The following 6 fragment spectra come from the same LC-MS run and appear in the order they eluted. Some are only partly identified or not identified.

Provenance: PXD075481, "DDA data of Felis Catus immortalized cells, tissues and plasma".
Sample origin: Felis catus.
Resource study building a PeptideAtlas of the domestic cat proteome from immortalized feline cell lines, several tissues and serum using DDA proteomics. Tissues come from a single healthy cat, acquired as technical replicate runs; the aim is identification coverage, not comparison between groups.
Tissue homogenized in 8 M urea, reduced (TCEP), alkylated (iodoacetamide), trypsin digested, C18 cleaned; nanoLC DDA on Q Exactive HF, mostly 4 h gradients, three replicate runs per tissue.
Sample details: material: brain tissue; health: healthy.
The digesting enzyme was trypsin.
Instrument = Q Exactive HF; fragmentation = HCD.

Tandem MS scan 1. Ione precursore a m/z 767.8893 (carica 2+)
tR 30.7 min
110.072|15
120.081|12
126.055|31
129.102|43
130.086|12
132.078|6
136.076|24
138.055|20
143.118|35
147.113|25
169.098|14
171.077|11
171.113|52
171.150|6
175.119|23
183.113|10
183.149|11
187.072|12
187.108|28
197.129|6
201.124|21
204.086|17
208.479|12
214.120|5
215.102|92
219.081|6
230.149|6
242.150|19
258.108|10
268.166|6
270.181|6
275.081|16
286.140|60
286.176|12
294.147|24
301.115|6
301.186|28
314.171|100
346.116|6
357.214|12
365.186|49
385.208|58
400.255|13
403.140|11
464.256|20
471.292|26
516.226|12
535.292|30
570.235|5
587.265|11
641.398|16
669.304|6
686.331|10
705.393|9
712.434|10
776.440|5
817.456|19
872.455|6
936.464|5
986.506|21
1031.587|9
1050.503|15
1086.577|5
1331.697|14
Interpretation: VDVAVNC(cam)AGIAVAM(ox)K as its M+1 isotope [confident]
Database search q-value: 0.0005
Annotation:
147.113	y1
294.147	y2
365.186	y3
464.256	y4
535.292	y5
705.393	y7
776.440	y8
936.464	y9
1050.503	y10
215.102	b2
314.171	b3
385.208	b4
129.102	y1-18
130.086	y1-17
230.149	y2-64
301.186	y3-64
400.255	y4-64
471.292	y5-64
641.398	y7-64
712.434	y8-64
986.506	y10-64
187.108	a2
286.176	a3
357.214	a4
242.150	internal AGI
270.181	internal VAV
286.140	internal DVA
346.116	internal NC(cam)A
403.140	internal NC(cam)AG

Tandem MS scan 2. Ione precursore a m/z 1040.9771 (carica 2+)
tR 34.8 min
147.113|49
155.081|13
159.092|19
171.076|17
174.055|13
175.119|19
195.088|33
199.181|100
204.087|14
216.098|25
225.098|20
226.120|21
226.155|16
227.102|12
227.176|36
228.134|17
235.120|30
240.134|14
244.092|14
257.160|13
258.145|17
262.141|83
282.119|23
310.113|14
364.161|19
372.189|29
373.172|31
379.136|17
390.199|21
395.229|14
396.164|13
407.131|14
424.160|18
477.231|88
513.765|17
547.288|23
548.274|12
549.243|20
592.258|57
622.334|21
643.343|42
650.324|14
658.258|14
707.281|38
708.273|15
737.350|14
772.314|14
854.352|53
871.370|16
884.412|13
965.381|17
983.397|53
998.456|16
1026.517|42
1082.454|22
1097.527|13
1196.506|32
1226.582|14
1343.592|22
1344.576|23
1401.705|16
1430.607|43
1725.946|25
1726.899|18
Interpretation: IINN(deam)GHSFNVEFDDSQDK as its M+1 isotope [likely]; else IIN(deam)NGHSFNVEFDDSQDK as its M+1 isotope [unlikely]
Annotation, taking the likeliest candidate:
147.113	y1
262.141	y2
390.199	y3
477.231	y4
592.258	y5
707.281	y6
854.352	y7
983.397	y8
1082.454	y9
1196.506	y10
1343.592	y11
1430.607	y12
227.176	b2
650.324	b6
737.350	b7
1097.527	b10
1226.582	b11
372.189	y3-18
373.172	y3-17
965.381	y8-18
199.181	a2
622.334	a6
195.088	internal GH
216.098	internal SQ
225.098	internal HS
228.134	internal IN
244.092	internal QD
282.119	internal GHS
310.113	internal N(deam)GH
424.160	internal NN(deam)GH

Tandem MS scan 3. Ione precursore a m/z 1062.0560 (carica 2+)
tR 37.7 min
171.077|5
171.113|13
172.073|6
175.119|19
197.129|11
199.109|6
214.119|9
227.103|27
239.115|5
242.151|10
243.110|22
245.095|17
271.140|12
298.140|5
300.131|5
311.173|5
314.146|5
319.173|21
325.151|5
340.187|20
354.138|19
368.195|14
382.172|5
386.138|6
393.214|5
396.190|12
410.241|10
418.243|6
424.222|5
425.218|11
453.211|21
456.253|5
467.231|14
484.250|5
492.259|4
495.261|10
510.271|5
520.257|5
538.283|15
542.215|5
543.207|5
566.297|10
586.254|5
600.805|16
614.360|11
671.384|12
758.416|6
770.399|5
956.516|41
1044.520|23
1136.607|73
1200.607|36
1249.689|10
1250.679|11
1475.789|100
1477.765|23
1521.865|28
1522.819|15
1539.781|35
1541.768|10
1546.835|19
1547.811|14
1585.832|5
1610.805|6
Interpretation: GIVN(deam)GAAPELPM(ox)PTSGPVVGSR [likely]; else GIVNGAAPELPM(ox)PTSGPVVGSR as its M+1 isotope [unlikely]
Either deamidation, or the instrument picked a heavier isotope.
Annotation, taking the likeliest candidate:
175.119	y1
319.173	y3
418.243	y4
614.360	y6
671.384	y7
758.416	y8
956.516	y10
1200.607	y12
600.805	y12^2
1539.781	y15
770.399	y15^2
1610.805	y16
171.113	b2
1136.607	y12-64
1249.689	y13-64
1475.789	y15-64
424.222	b5-18
495.261	b6-18
566.297	b7-18
298.140	internal APE
340.187	internal PEL

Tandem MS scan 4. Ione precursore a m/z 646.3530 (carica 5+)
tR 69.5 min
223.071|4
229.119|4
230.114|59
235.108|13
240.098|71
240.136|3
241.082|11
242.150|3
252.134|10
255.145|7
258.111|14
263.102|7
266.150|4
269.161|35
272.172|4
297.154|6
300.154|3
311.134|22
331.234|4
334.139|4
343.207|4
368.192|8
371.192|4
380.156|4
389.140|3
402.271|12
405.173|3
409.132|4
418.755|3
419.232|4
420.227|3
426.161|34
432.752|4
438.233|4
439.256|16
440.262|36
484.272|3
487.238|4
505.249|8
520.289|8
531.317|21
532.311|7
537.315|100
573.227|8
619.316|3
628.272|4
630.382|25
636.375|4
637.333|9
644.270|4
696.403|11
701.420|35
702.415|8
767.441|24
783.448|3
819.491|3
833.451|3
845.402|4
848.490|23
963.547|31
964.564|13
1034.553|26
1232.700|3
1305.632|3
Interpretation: KPAAGLSAAPVPTAPAAGAPLLDFGSDFVPPAPR as its M+1 isotope [probable]
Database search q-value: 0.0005
Annotation:
272.172	y2
343.207	y3
440.262	y4
537.315	y5
269.161	y5^2
636.375	y6
783.448	y7
696.403	b8
767.441	b9
432.752	b10^2
1232.700	b14
255.145	y2-17
520.289	y5-17
230.114	internal SAA
240.136	internal PAA
242.150	internal AGL
266.150	internal PPA
297.154	internal PAAG
368.192	internal PAAGA
438.233	internal PTAPA
439.256	internal PLLD

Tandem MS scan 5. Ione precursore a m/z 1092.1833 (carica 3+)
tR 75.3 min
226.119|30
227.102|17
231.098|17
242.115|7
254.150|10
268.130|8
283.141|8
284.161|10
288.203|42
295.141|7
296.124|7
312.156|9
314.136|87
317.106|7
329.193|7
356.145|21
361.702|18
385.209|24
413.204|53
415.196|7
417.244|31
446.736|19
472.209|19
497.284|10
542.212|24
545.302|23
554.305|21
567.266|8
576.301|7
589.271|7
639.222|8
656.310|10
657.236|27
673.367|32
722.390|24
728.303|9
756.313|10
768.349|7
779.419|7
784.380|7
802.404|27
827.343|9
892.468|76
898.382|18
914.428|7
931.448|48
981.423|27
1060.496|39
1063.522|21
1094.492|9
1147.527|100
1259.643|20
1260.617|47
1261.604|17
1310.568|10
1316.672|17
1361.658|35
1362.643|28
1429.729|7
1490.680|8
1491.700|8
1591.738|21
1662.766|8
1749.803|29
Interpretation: TDPVPEEGEDVAATISATETLSEEEQQELR as its M+1 isotope [confident]
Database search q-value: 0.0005
Annotation:
288.203	y2
417.244	y3
545.302	y4
673.367	y5
802.404	y6
931.448	y7
1060.496	y8
1147.527	y9
1260.617	y10
1361.658	y11
1490.680	y12
1591.738	y13
1662.766	y14
1749.803	y15
314.136	b3
413.204	b4
768.349	b7
1310.568	b13
784.380	y6-18
914.428	y7-17
296.124	b3-18
385.209	a4
227.102	internal PE
231.098	internal TE
312.156	internal DPV
356.145	internal PEE
542.212	internal PEEGE
657.236	internal PEEGED

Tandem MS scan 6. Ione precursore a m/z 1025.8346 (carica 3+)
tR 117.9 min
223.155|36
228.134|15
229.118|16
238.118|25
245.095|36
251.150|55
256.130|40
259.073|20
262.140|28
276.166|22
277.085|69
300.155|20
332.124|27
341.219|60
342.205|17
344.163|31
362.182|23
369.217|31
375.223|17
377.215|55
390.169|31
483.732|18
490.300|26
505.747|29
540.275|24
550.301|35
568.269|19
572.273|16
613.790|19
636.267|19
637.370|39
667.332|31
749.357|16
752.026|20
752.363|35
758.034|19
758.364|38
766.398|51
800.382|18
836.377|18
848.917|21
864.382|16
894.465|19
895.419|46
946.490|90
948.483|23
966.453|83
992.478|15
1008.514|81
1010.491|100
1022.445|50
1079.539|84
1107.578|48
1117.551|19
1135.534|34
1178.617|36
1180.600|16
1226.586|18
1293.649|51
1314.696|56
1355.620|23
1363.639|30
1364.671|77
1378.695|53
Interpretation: VPSSSSYGAGELLDFSLADAVNQEFLTTR as its M+1 isotope [confident]
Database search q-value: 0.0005
Annotation:
276.166	y2
377.215	y3
490.300	y4
637.370	y5
766.398	y6
894.465	y7
1008.514	y8
1107.578	y9
1178.617	y10
1293.649	y11
1364.671	y12
992.478	y28^3
836.377	b9
1022.445	b11
1135.534	b12
1363.639	b14
300.155	internal GEL
342.205	internal LLD